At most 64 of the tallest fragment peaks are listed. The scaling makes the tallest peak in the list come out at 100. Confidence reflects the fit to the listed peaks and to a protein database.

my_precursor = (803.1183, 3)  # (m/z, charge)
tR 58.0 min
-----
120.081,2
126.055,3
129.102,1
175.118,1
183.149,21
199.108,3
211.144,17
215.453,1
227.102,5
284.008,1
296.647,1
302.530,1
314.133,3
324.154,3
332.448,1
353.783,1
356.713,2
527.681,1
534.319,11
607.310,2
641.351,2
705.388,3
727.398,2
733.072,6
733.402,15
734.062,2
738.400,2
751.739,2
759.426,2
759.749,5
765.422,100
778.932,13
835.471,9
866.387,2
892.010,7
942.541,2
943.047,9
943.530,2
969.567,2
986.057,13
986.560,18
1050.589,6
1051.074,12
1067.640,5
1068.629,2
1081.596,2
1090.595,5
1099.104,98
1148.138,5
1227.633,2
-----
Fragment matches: 765.422 [y20+++], 1099.104 [y19++], 183.149 [a2], 986.560 [y17++ iso1], 211.144 [b2], 733.402 [y19+++ iso1], 986.057 [y17++], 778.932 [y13++], 534.319 [y9++], 835.471 [y14++], 892.010 [y15++], 733.072 [y19+++], 1050.589 [y18++], 1090.595 [y19-NH3++], 1067.640 [y9], 227.102 [PE internal], 199.108 [PE-CO internal], 314.133 [PES internal], 705.388 [y12++], 324.154 [PPE internal], 942.541 [y16++], 356.713 [y6++], 641.351 [PESTLI internal], 120.081 [Imm-F], 607.310 [b6-H2O], 738.400 [b7], 175.118 [y1]
Assignment: IPPESTLIFNIDLLEIRNGPR
Posterior probability: 99%
Not ruled out: none
Formula: C109H179N29O32
Calculated monoisotopic mass: 2406.3271 Da
Precursor mass error: +2.5 ppm
Share of listed intensity explained: 86%
Bonds covered: 12 of 20
Source protein: Peptidyl-prolyl cis-trans isomerase FKBP14 (FKBP14, Q9NWM8)
Residues: 119-139
Measured neutral mass: 2406.333 Da

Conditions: The sample comes from Homo sapiens. Protease for the digest: trypsin. How were the ions fragmented? By HCD.